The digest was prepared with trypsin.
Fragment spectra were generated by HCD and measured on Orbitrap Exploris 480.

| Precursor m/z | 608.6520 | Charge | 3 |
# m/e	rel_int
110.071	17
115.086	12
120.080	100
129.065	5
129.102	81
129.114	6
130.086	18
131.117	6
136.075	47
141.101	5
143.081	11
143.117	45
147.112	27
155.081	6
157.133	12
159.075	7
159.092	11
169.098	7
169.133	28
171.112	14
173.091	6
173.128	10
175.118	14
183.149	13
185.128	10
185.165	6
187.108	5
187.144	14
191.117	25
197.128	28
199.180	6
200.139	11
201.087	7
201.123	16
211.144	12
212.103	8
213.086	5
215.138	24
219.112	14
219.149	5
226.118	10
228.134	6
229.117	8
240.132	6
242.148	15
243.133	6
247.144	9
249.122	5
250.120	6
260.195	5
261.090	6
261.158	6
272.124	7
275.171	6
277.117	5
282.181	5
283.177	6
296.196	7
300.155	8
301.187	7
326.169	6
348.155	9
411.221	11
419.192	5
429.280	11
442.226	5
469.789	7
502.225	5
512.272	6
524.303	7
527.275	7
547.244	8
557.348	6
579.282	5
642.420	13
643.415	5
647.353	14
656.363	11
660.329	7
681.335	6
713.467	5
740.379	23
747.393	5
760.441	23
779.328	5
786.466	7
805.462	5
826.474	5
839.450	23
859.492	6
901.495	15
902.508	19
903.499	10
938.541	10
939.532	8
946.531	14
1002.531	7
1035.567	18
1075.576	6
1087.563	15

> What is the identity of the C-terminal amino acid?
The residue is lysine (K).

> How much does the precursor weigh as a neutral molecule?
The neutral mass is 1822.934 Da, from (m/z − 1.00728) × 3.

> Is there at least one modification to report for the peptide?
None.

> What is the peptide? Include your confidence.
AFEAAGIEPVVSEITYK
Assignment confidence: high
Next best: none found

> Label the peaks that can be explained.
[(120.080, "immonium F"), (129.102, "y1-H2O"), (130.086, "y1-NH3"), (136.075, "immonium Y"), (147.112, "y1"), (191.117, "a2"), (219.112, "b2"), (242.148, "int AGI"), (272.124, "int EAA"), (296.196, "int PVV"), (300.155, "int GIE"), (326.169, "int EPV"), (348.155, "b3"), (411.221, "y3"), (419.192, "b4"), (512.272, "int PVVSE"), (524.303, "y4"), (547.244, "b6"), (660.329, "b7"), (740.379, "y6"), (839.450, "y7"), (1035.567, "y9")]